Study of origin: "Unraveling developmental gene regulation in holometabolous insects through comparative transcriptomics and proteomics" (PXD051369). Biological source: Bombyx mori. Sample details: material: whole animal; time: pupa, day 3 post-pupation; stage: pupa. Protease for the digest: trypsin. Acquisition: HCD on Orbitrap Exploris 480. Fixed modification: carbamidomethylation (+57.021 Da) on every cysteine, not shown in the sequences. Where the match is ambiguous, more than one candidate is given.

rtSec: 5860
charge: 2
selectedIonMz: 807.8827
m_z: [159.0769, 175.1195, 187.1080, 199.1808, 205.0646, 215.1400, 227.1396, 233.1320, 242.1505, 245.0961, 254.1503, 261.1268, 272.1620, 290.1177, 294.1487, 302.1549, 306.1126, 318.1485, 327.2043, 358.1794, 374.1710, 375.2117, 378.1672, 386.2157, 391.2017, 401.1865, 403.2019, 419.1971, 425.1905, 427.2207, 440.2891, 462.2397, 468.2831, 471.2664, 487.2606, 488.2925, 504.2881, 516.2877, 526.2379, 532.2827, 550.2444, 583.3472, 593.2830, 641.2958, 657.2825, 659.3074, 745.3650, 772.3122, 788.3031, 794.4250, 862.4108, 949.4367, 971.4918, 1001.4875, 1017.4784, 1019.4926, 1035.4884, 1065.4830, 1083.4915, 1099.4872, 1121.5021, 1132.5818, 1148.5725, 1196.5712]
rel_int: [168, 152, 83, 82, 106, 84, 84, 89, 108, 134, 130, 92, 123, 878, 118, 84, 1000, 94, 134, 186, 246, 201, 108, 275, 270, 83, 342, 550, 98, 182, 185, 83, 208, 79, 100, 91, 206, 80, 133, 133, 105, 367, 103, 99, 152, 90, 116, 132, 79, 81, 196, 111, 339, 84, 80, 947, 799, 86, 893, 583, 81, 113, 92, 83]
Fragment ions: 294.1487 (y2 +M(+15.99)K), 425.1905 (y3 +M), 526.2379 (y4 +T), 657.2825 (y5 +M), 772.3122 (y6 +D), 1083.4915 (y9 +PTL), 1196.5712 (y10 +L), 159.0769 (b2 +TG), 306.1126 (b3 +M(+15.99)), 419.1971 (b4 +L), 532.2827 (b5 +L), 462.2397 (y4-64), 593.2830 (y5-64), 1019.4926 (y9-64), 1065.4830 (y9-18), 1132.5818 (y10-64), 401.1865 (b4-18), 468.2831 (b5-64), 391.2017 (a4), 504.2881 (a5), 318.1485 (internal GM(+15.99)L), 427.2207 (internal PTLD), 471.2664 (internal M(+15.99)LLP), 659.3074 (internal PTLDMT)
Candidate: TGM(+15.99)LLPTLDMTMM(+15.99)K
Est. probability: 0.90
Competing matches: TGM(+15.99)LLPTLDMTM(+15.99)MK (confidence 0.10)
The doubt is over which residue is modified.
Modified residues: oxidation on M3 and oxidation on M13 | Theoretical neutral mass: 1613.7537 Da | Precursor mass error: -1.8 ppm | Share of listed intensity explained: 45% | Backbone bonds with an ion: 9 of 13 | Residues whose order the peaks leave open: T1-G2, P6-L8, M13-K14